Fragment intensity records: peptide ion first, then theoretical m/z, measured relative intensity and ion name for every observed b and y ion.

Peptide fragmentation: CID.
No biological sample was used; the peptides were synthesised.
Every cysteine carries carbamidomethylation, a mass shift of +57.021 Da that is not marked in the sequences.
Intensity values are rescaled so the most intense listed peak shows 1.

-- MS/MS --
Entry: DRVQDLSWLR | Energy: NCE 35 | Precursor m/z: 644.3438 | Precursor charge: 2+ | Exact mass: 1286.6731
272.135: 0.02 [b2]; 288.203: 0.01 [y2]; 307.648: 0.01 [b5(2+)]; 364.190: 0.01 [b6(2+)]; 371.204: 0.01 [b3]; 395.216: 0.01 [y6(2+)]; 459.246: 0.01 [y7(2+)]; 474.282: 0.02 [y3]; 499.262: 0.08 [b4]; 508.780: 0.01 [y8(2+)]
557.288: 0.01 [b9(2+)]; 561.314: 0.05 [y4]; 586.830: 1.00 [y9(2+)]; 614.289: 0.49 [b5]; 674.398: 0.54 [y5]; 727.373: 0.03 [b6]; 789.425: 0.06 [y6]; 814.405: 0.04 [b7]; 917.484: 0.05 [y7]; 1000.485: 0.05 [b8]
1016.552: 0.07 [y8]; 1113.569: 0.08 [b9]

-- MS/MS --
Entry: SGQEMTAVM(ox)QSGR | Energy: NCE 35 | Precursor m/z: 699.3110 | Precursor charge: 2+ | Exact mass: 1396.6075
232.140: 0.09 [y2]; 273.119: 0.05 [b3]; 319.172: 0.15 [y3]; 347.171: 0.01 [y6(2+)]; 382.690: 0.01 [y7(2+)]; 402.162: 0.13 [b4]; 433.213: 0.01 [y8(2+)]; 447.231: 0.33 [y4]; 533.202: 0.28 [b5]; 563.255: 0.01 [y10(2+)]
594.266: 0.94 [y5]; 627.284: 0.11 [y11(2+)]; 634.250: 0.21 [b6]; 655.795: 0.02 [y12(2+)]; 693.335: 0.39 [y6]; 705.287: 0.05 [b7]; 764.372: 0.66 [y7]; 804.356: 0.48 [b8]; 865.420: 1.00 [y8]; 951.391: 0.21 [b9]
996.460: 0.41 [y9]; 1079.450: 0.17 [b10]; 1125.503: 0.23 [y10]; 1166.482: 0.17 [b11]; 1223.503: 0.04 [b12]; 1253.561: 0.01 [y11]

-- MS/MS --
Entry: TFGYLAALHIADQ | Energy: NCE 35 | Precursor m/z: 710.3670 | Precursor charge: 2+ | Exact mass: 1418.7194
249.123: 0.10 [b2]; 262.103: 0.30 [y2]; 306.145: 0.10 [b3]; 333.140: 0.06 [y3]; 446.225: 0.12 [y4]; 469.208: 0.13 [b4]; 476.267: 0.02 [y9(2+)]; 544.300: 0.02 [b10(2+)]; 557.798: 0.01 [y10(2+)]; 579.819: 0.05 [b11(2+)]
582.292: 0.23 [b5]; 583.283: 0.62 [y5]; 586.309: 0.06 [y11(2+)]; 637.332: 0.25 [b12(2+)]; 653.329: 0.17 [b6]; 659.843: 0.04 [y12(2+)]; 696.367: 0.38 [y6]; 724.366: 0.08 [b7]; 767.405: 0.72 [y7]; 837.451: 0.21 [b8]
838.442: 1.00 [y8]; 951.526: 0.59 [y9]; 974.509: 0.27 [b9]; 1087.594: 0.26 [b10]; 1114.589: 0.07 [y10]; 1158.631: 0.91 [b11]; 1171.611: 0.46 [y11]; 1273.658: 0.49 [b12]; 1318.679: 0.01 [y12]

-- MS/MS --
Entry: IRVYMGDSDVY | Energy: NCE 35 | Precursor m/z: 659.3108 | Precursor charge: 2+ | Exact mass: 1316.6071
270.192: 0.03 [b2]; 281.150: 0.04 [y2]; 332.186: 0.01 [b5(2+)]; 360.697: 0.01 [b6(2+)]; 369.261: 0.02 [b3]; 396.177: 0.01 [y3]; 418.210: 0.01 [b7(2+)]; 461.726: 0.01 [b8(2+)]; 483.209: 0.05 [y4]; 519.240: 0.40 [b9(2+)]
532.324: 0.09 [b4]; 568.774: 1.00 [b10(2+)]; 598.235: 0.01 [y5]; 602.769: 0.01 [y10(2+)]; 663.365: 0.03 [b5]; 720.386: 0.02 [b6]; 786.297: 0.06 [y7]; 835.413: 0.09 [b7]; 922.445: 0.04 [b8]; 949.361: 0.02 [y8]
1037.472: 0.35 [b9]; 1048.429: 0.03 [y9]; 1136.541: 0.40 [b10]; 1204.530: 0.01 [y10]

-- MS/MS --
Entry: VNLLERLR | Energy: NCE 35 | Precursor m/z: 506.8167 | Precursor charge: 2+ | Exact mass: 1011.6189
175.119: 0.51 [y1]; 214.119: 0.81 [b2]; 287.177: 0.04 [y4(2+)]; 288.203: 0.38 [y2]; 327.203: 0.57 [b3]; 343.719: 0.17 [y5(2+)]; 363.219: 0.01 [b6(2+)]; 400.261: 0.64 [y6(2+)]; 419.761: 0.03 [b7(2+)]; 440.287: 0.18 [b4]
444.304: 1.00 [y3]; 457.283: 0.91 [y7(2+)]; 569.329: 0.14 [b5]; 573.347: 0.27 [y4]; 686.431: 0.28 [y5]; 725.430: 0.48 [b6]; 799.515: 0.19 [y6]; 838.515: 0.83 [b7]; 913.558: 0.03 [y7]

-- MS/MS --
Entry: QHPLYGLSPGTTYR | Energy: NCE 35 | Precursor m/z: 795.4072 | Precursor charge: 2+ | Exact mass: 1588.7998
266.125: 0.20 [b2]; 338.182: 0.04 [y2]; 363.178: 0.02 [b3]; 391.196: 0.03 [y7(2+)]; 405.219: 0.01 [b7(2+)]; 439.230: 0.10 [y3]; 476.248: 0.04 [y9(2+)]; 476.262: 0.04 [b4]; 497.261: 0.01 [b9(2+)]; 540.278: 0.05 [y4]
576.296: 0.03 [b11(2+)]; 597.299: 0.06 [y5]; 614.322: 0.03 [y11(2+)]; 639.325: 0.20 [b5]; 694.352: 1.00 [y6]; 696.346: 0.45 [b6]; 781.384: 0.67 [y7]; 809.430: 0.10 [b7]; 894.468: 0.13 [y8]; 896.462: 0.19 [b8]
951.489: 0.75 [y9]; 993.515: 0.02 [b9]; 1050.537: 0.05 [b10]; 1114.553: 0.28 [y10]; 1151.584: 0.02 [b11]; 1227.637: 0.04 [y11]; 1252.632: 0.01 [b12]; 1324.690: 0.65 [y12]; 1415.695: 0.01 [b13]

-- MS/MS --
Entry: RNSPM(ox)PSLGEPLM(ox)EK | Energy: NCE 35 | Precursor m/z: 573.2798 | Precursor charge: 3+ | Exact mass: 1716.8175
212.099: 0.01 [y3(2+)]; 228.122: 0.03 [b4(2+)]; 271.151: 0.04 [b2]; 276.155: 0.02 [y2]; 301.639: 0.13 [b5(2+)]; 317.167: 0.15 [y5(2+)]; 350.166: 0.03 [b6(2+)]; 358.183: 0.06 [b3]; 393.682: 0.16 [b7(2+)]; 410.199: 0.09 [y7(2+)]
423.191: 0.05 [y3]; 450.224: 0.87 [b8(2+)]; 455.236: 0.03 [b4]; 466.742: 0.09 [y8(2+)]; 478.735: 0.25 [b9(2+)]; 510.258: 0.01 [y9(2+)]; 536.275: 0.06 [y4]; 543.256: 0.92 [b10(2+)]; 558.784: 0.85 [y10(2+)]; 602.271: 0.54 [b5]
632.302: 0.02 [y11(2+)]; 633.328: 0.68 [y5]; 648.324: 0.04 [b12(2+)]; 680.828: 0.04 [y12(2+)]; 699.324: 0.01 [b6]; 721.842: 0.12 [b13(2+)]; 724.344: 0.01 [y13(2+)]; 762.370: 0.15 [y6]; 781.365: 0.02 [y14(2+)]; 786.356: 0.12 [b7]
786.363: 0.12 [b14(2+)]; 819.392: 1.00 [y7]; 899.440: 0.10 [b8]; 932.476: 0.19 [y8]; 956.462: 0.02 [b9]; 1019.508: 0.01 [y9]; 1085.504: 0.06 [b10]; 1116.561: 0.13 [y10]

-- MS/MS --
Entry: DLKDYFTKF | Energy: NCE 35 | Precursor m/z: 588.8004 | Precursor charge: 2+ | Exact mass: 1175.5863
166.086: 0.01 [y1]; 229.118: 0.02 [b2]; 294.181: 0.08 [y2]; 318.155: 0.01 [b5(2+)]; 353.184: 0.01 [y5(2+)]; 357.213: 0.03 [b3]; 395.229: 0.06 [y3]; 442.213: 0.01 [b7(2+)]; 472.240: 0.13 [b4]; 474.745: 0.44 [y7(2+)]
506.261: 0.08 [b8(2+)]; 531.287: 1.00 [y8(2+)]; 542.297: 0.08 [y4]; 635.304: 0.06 [b5]; 705.361: 0.15 [y5]; 782.372: 0.13 [b6]; 820.388: 0.26 [y6]; 883.420: 0.27 [b7]; 948.483: 0.11 [y7]; 1011.515: 0.12 [b8]

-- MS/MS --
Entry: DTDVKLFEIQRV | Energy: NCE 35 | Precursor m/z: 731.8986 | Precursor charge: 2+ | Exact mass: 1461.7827
217.082: 0.01 [b2]; 274.187: 0.04 [y2]; 332.109: 0.24 [b3]; 396.224: 0.01 [y6(2+)]; 402.246: 0.08 [y3]; 410.216: 0.01 [b7(2+)]; 431.177: 0.13 [b4]; 515.330: 0.24 [y4]; 516.814: 0.27 [y8(2+)]; 531.279: 0.01 [b9(2+)]
559.272: 0.04 [b5]; 566.348: 0.59 [y9(2+)]; 595.309: 0.01 [b10(2+)]; 623.861: 0.11 [y10(2+)]; 644.373: 0.32 [y5]; 672.356: 0.24 [b6]; 673.359: 0.32 [b11(2+)]; 674.385: 0.60 [y11(2+)]; 791.441: 0.91 [y6]; 819.425: 0.09 [b7]
904.525: 1.00 [y7]; 948.467: 0.07 [b8]; 1032.620: 0.42 [y8]; 1061.551: 0.03 [b9]; 1131.688: 0.03 [y9]; 1189.610: 0.02 [b10]; 1246.715: 0.01 [y10]; 1345.711: 0.01 [b11]; 1347.763: 0.01 [y11]

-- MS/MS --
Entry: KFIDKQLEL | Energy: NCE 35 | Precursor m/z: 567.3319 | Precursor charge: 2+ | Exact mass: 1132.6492
261.145: 0.09 [y2]; 276.171: 0.15 [b2]; 316.692: 0.01 [b5(2+)]; 373.208: 0.03 [y6(2+)]; 374.229: 0.05 [y3]; 380.721: 0.06 [b6(2+)]; 389.255: 0.26 [b3]; 429.750: 0.02 [y7(2+)]; 437.263: 0.14 [b7(2+)]; 501.785: 0.67 [b8(2+)]
502.287: 0.45 [y4]; 503.284: 0.08 [y8(2+)]; 504.282: 0.49 [b4]; 630.382: 0.40 [y5]; 632.377: 0.24 [b5]; 745.409: 0.52 [y6]; 760.435: 0.15 [b6]; 858.493: 0.79 [y7]; 873.519: 0.47 [b7]; 1002.562: 0.05 [b8]
1005.562: 1.00 [y8]